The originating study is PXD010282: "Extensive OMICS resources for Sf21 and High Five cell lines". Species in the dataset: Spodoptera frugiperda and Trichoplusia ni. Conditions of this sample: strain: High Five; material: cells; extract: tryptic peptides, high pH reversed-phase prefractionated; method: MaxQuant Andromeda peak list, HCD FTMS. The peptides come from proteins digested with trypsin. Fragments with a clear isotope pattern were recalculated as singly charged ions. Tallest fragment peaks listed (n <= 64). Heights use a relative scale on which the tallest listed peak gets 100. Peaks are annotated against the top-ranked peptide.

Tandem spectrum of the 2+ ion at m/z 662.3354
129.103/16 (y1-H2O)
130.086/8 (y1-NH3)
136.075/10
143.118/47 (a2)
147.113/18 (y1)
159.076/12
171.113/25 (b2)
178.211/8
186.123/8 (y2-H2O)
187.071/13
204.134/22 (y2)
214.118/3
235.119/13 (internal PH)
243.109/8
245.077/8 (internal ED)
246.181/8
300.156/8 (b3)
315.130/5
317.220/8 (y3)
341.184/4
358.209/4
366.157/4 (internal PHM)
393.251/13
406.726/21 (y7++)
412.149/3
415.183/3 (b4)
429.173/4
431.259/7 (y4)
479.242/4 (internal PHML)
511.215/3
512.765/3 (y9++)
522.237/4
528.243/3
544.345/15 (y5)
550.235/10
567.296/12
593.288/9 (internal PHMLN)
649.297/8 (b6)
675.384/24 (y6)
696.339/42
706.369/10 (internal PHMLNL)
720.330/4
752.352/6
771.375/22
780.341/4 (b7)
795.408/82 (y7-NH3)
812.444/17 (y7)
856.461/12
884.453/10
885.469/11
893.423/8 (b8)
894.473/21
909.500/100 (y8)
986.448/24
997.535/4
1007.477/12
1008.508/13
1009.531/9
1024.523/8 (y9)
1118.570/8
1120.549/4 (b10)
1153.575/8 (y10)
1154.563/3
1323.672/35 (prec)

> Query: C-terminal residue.
It is lysine (K).

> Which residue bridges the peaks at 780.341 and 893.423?
Difference 113.082, in line with leucine or isoleucine (L/I) (residue mass 113.084).

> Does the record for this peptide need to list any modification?
None to report.

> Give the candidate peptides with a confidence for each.
GLEDPHMLNLGK (fairly confident)

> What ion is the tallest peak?
m/z 909.500 is labelled y8, which refers to the last 8 residues (PHMLNLGK), charge 1+.

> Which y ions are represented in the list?
y1, y2, y3, y4, y5, y6, y7, y8, y9 and y10.

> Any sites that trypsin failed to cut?
No site was missed.

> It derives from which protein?
Pre-rRNA-processing protein TSR1 homolog (LOC113502382, A0A7E5WGA3, Trichoplusia ni), residues 302 to 313.